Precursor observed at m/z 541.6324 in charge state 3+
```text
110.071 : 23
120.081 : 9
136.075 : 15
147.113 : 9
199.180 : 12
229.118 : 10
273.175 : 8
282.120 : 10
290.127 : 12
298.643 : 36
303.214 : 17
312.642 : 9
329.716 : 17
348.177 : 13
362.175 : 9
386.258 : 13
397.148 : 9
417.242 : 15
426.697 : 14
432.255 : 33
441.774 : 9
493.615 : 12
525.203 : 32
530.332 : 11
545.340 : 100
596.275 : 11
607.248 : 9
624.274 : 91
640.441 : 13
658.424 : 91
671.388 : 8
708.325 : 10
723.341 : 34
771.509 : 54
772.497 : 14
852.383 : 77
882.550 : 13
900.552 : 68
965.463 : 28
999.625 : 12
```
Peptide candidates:
- SGHDQVVELLLERK | very strong
Mods: none
Molecular formula: C70H119N21O23
Matched intensity: 84%
Bonds covered: 12 of 13
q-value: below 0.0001
Protein's organism: Mus musculus
Observed mass: 1621.875 Da
Ions assigned: 545.340 (y4), 624.274 (b6), 658.424 (y5), 852.383 (b8), 900.552 (y7), 771.509 (y6), 723.341 (b7), 432.255 (y3), 525.203 (b5), 965.463 (b9), 110.071 (Imm-H), 329.716 (y5^2+), 303.214 (y2), 426.697 (b8^2+), 386.258 (y6^2+), 882.550 (y7-18), 493.615 (y12^3+), 999.625 (y8), 596.275 (a6), 229.118 (int. VE), 282.120 (b3), 312.642 (b6^2+), 607.248 (b6-17), 441.774 (y7-18^2+), 362.175 (b7^2+), 147.113 (y1), 397.148 (b4), 671.388 (y11^2+), 273.175 (y4^2+)

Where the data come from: The study's record names Homo sapiens and Mus musculus. The sample: strain: C57BL/6; material: cerebellum; genotype: Sacs knockout; extract: whole tissue lysate (8 M urea); method: Orbitrap Exploris 480. Digest: trypsin. Fragmentation was carried out by HCD.